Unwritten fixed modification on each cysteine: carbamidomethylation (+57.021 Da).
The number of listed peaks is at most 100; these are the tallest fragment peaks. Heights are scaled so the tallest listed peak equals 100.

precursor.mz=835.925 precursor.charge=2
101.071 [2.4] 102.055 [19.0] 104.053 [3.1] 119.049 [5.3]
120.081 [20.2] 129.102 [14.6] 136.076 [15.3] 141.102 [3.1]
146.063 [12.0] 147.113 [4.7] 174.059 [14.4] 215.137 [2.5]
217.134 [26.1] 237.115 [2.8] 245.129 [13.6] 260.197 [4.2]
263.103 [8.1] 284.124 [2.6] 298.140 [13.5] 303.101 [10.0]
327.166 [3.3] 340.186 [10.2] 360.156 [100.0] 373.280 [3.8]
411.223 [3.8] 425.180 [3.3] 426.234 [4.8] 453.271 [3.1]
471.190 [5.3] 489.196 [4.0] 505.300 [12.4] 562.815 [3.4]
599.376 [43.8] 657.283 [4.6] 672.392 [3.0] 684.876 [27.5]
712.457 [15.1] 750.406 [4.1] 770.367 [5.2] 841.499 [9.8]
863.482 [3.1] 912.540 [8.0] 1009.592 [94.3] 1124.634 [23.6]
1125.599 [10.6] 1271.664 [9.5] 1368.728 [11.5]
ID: [+42.0106]-MEPFDPAELPELLK (99%)
PTMs: acetylation on the N-terminus | Theoretical neutral mass: 1669.8273 Da | Matched intensity: 87% | Bond coverage: 11 of 13 | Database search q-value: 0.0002 | Neutral mass: 1669.835 Da
Peak labels: 102.055 [imm(E)], 104.053 [imm(M)], 120.081 [imm(F)], 129.102 [y1-18], 146.063 [a1], 147.113 [y1], 174.059 [b1], 217.134 [int PF-28], 245.129 [int PF], 260.197 [y2], 263.103 [int FD], 284.124 [int DPA], 298.140 [int PAE], 303.101 [b2], 340.186 [int ELP], 360.156 [int PFD], 373.280 [y3], 411.223 [int PAEL], 453.271 [int LPEL], 489.196 [int EPFD], 505.300 [y9(2+)], 562.815 [y10(2+)], 599.376 [y5], 657.283 [int PFDPAE], 684.876 [y12(2+)], 712.457 [y6], 841.499 [y7], 912.540 [y8], 1009.592 [y9], 1124.634 [y10], 1368.728 [y12]

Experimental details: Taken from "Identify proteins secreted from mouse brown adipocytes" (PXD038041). The origin of the sample is Mus musculus. Conditions of this sample: strain: immortalized brown preadipocytes; material: conditioned medium of differentiated brown adipocytes; medium: serum-free medium, 24 h; extract: 3-kDa concentrated secreted proteins, in-gel tryptic digest. The peptides result from digestion with trypsin. Analysis was carried out on Q Exactive.